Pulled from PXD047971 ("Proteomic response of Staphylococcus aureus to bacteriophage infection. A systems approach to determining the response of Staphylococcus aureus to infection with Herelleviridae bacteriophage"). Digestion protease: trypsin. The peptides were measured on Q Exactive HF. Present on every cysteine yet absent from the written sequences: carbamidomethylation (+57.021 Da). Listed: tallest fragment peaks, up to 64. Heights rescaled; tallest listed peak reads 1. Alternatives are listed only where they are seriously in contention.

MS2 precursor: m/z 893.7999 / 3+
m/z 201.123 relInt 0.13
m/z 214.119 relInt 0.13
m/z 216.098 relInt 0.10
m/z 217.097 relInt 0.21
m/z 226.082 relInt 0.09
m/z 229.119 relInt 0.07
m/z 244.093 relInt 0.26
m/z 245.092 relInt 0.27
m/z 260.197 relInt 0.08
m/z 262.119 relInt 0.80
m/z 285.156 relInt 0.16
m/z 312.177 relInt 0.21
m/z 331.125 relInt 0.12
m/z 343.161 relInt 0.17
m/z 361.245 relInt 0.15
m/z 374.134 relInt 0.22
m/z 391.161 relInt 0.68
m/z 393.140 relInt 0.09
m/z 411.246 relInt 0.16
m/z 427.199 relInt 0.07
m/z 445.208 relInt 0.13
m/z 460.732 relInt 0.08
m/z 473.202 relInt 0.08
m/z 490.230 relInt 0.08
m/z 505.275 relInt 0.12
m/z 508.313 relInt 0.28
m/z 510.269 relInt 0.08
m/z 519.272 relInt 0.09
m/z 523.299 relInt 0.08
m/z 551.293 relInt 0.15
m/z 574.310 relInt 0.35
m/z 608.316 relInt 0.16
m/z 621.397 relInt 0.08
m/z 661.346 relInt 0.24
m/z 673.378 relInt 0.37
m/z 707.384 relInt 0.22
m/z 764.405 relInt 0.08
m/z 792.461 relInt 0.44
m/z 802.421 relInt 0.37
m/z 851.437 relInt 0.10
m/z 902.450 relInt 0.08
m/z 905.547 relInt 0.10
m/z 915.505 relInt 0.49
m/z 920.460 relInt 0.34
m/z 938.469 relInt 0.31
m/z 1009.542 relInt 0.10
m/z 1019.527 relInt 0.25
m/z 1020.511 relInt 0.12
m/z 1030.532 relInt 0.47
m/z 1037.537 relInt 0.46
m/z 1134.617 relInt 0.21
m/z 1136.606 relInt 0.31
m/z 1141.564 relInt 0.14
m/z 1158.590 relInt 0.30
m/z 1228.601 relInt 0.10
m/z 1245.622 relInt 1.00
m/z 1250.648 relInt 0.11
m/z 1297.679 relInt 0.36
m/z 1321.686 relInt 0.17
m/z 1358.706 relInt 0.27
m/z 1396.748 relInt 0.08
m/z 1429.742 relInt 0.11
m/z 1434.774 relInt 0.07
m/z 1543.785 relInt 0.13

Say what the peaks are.
201.123 internal-LS; 214.119 internal-VN; 216.098 internal-SQ; 229.119 internal-DL; 244.093 internal-QD; 285.156 internal-VNA; 312.177 y2; 331.125 internal-SQD; 411.246 y3; 460.732 b11-H2O++; 510.269 b12-H2O++; 519.272 b12++; 523.299 a6; 551.293 b6; 574.310 y4; 608.316 b7; 661.346 b15++; 673.378 y5; 707.384 b8; 764.405 b9; 802.421 y6; 851.437 b10; 915.505 y7; 920.460 b11-H2O; 938.469 b11; 1009.542 a12; 1019.527 b12-H2O; 1030.532 y8; 1037.537 b12; 1136.606 b13; 1141.564 y9-NH3; 1158.590 y9; 1228.601 y10-NH3; 1245.622 y10; 1250.648 b14; 1321.686 b15; 1358.706 y11; 1429.742 y12; 1434.774 b16; 1543.785 y13

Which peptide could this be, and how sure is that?
VSGGLHGVGSSVVNALSQDLEVYVHR
Confidence: confident, 99%

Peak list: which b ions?
b6, b7, b8, b9, b10, b11, b12, b13, b14, b15 and b16.